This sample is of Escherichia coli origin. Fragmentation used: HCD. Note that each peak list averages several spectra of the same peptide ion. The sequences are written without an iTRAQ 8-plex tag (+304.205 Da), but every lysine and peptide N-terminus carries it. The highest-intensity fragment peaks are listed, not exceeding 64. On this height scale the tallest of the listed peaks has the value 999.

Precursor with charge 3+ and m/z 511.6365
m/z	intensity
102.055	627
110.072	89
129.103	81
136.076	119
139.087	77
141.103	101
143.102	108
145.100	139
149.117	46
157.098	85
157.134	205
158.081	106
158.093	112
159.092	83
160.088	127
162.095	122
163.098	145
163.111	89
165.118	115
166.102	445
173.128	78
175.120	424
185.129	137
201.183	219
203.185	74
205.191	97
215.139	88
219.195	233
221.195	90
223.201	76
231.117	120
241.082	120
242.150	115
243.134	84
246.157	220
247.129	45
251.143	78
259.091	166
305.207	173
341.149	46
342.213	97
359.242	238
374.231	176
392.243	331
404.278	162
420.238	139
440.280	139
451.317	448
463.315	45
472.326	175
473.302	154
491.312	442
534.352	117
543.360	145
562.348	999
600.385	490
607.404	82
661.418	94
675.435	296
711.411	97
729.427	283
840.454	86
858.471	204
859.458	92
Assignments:
| m/z | ion |
|---|---|
| 175.120 | y1 +R |
| 246.157 | y2 +A |
| 359.242 | y3 +L |
| 472.326 | y4 +I |
| 543.360 | y5 +A |
| 600.385 | y6 +G |
| 729.427 | y7 +E |
| 858.471 | y8 +E |
| 392.243 | b1 +S |
| 491.312 | b2 +V |
| 562.348 | b3 +A |
| 675.435 | b4 +L |
| 158.093 | y1-NH3 |
| 342.213 | y3-NH3 |
| 711.411 | y7-H2O |
| 840.454 | y8-H2O |
| 473.302 | b2-H2O |
| 463.315 | a2 |
| 534.352 | a3 |
| 157.134 | AL-CO internal |
| 185.129 | AL internal |
| 215.139 | LE-CO internal |
| 241.082 | EE-H2O internal |
| 242.150 | GAI internal |
| 243.134 | LE internal |
| 259.091 | EE internal |
| 102.055 | E immonium |
Sequences that fit:
1. SVALEEGAILAR (near certain)
PTMs: only the fixed ones; Formula: C60[13C]7H117N18[15N]O21; Monoisotopic mass: 1531.8877 Da; Share of listed intensity explained: 58%; Taxon: Escherichia coli